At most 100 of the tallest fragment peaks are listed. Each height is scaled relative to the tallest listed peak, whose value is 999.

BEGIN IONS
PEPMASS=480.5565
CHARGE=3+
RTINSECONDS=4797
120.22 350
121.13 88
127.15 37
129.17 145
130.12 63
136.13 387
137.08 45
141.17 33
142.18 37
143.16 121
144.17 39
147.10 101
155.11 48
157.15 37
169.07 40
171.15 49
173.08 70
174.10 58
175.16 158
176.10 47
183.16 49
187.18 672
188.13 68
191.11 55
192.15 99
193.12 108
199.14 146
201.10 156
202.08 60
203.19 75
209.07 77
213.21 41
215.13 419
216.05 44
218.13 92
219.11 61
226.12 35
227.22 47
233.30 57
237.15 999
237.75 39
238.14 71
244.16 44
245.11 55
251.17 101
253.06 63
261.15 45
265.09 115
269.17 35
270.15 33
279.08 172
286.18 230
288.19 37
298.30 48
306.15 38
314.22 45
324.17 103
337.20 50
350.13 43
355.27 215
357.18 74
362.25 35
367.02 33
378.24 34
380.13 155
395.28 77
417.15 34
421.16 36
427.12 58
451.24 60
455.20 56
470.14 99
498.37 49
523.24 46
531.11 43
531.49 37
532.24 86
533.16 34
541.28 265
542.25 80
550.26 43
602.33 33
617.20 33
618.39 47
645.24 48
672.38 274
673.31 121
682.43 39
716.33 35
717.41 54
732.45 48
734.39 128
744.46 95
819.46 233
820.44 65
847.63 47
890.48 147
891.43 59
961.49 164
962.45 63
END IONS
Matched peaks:
ion	m/z
a2	237.15
imm. Y	136.13
imm. F	120.22
y6	672.38
y5	541.28
y7	819.46
y3	355.27
y9	961.49
y2-NH3	201.10
b3	380.13
y8	890.48
y1-H2O	129.17
y6 13C	673.31
b2	265.09
y1	147.10
y4	470.14
y2	218.13
b5-H2O	532.24
y5 13C	542.25
y7 13C	820.44
y9 13C	962.45
y8 13C	891.43
b5	550.26
b5-H2O 13C	533.16
Candidate: TYDVAAFMADHAK
Posterior probability: 0.99
PTMs: none | Elemental formula: C64H94N16O20S | Mass error: -5.2 ppm | Matched intensity: 44% | Bonds covered: 11 of 12 | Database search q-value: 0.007 | Organism: Prymnesium parvum | Measured neutral mass: 1438.648 Da | Stretches of unproven order: T1-Y2

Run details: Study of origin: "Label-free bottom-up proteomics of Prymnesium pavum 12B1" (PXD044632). Species: Prymnesium parvum. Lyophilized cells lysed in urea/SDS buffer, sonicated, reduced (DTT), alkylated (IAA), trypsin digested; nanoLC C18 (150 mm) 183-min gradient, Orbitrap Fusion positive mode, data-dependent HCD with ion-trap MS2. Sample details: strain: 12B1; material: lyophilized cell pellet; extract: tryptic peptides (urea/SDS lysate). Proteolytic enzyme: trypsin. The instrument was Orbitrap Fusion, and the fragmentation method was HCD. Fragment m/z values are accurate only to about 0.5.